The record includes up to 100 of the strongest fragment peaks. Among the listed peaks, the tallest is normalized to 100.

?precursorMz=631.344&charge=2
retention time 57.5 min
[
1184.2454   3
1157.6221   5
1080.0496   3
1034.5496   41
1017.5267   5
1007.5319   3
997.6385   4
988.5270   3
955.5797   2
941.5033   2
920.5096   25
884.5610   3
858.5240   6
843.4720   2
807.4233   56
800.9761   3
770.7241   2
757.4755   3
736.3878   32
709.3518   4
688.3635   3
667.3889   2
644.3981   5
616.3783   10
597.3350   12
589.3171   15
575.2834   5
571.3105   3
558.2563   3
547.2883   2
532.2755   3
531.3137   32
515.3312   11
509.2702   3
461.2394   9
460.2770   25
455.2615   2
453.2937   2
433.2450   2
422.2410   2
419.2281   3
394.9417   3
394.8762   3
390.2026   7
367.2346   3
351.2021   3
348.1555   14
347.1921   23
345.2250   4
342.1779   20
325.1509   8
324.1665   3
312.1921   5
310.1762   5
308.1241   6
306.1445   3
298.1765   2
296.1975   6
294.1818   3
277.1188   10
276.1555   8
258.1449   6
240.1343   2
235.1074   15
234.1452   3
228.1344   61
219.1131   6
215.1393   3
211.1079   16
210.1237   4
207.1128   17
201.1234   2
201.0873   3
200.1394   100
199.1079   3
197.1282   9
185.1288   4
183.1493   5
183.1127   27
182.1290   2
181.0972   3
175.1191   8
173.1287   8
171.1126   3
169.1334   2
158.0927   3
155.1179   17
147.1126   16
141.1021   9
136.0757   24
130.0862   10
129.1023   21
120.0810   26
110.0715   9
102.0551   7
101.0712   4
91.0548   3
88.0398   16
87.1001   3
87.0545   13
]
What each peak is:
a1: 87.0545
E immonium: 102.0551
F immonium: 120.0810
y1-H2O: 129.1023
y1-NH3: 130.0862
y1: 147.1126
int(LA): 185.1288
a2: 200.1394
int(AE): 201.0873
b2-H2O: 210.1237
b2-NH3: 211.1079
int(AF): 219.1131
b2: 228.1344
y2-H2O: 258.1449
y2: 276.1555
int(FE): 277.1188
b3-H2O: 324.1665
b3-NH3: 325.1509
b3: 342.1779
y3: 347.1921
int(AFE): 348.1555
int(FEI): 390.2026
b4: 455.2615
y4: 460.2770
int(LAFE): 461.2394
b5-NH3: 509.2702
y5-H2O: 571.3105
y5: 589.3171
y6: 736.3878
y7: 807.4233
y8: 920.5096
y9-NH3: 1017.5267
y9: 1034.5496
Best hit: NLNLAFEIAEK
P(correct): 0.99
Not ruled out: none
Modifications: none; Calculated monoisotopic mass: 1260.6714 Da; Bond coverage: 9 of 10; Species: Schistosoma mansoni

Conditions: Derived from Schistosoma mansoni. The sample: material: esophageal fragment; time: adult, 45 days after mouse infection. Proteolysis was carried out with trypsin.